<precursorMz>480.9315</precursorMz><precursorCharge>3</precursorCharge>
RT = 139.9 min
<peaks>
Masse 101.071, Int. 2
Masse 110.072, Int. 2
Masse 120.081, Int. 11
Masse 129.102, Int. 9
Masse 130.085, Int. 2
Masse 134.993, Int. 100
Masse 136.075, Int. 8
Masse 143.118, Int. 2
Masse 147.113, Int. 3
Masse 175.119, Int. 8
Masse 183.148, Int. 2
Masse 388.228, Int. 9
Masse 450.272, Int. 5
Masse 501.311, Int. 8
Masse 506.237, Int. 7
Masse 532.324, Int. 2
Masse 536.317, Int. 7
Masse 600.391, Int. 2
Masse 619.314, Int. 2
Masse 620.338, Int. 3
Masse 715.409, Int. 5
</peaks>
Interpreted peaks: 101.071 Imm-Q, 175.119 y1+, 388.228 y4+, 501.311 y5+, 600.391 y6+, 715.409 y7+
Peptide: LQGEANIDVLAAAR
Confidence in the match: 90%
Modifications: none | Monoisotopic mass: 1439.7732 Da | Error: -0.4 ppm | Matched intensity: 17% | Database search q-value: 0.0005 | From protein: D-2-hydroxyglutarate dehydrogenase (ydiJ, Q88EH0) | Residues: 615-628 | Species: Pseudomonas putida | Observed mass: 1439.773 Da | Residues whose order the peaks leave open: L1-I7

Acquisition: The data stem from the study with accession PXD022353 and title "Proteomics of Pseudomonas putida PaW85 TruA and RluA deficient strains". This sample is of Pseudomonas putida KT2440 origin. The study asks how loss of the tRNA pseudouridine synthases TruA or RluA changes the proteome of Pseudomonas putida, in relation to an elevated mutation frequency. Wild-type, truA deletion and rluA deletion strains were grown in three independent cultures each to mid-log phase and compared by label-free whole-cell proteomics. The proteins were cleaved with trypsin. These spectra were measured on LTQ Orbitrap XL.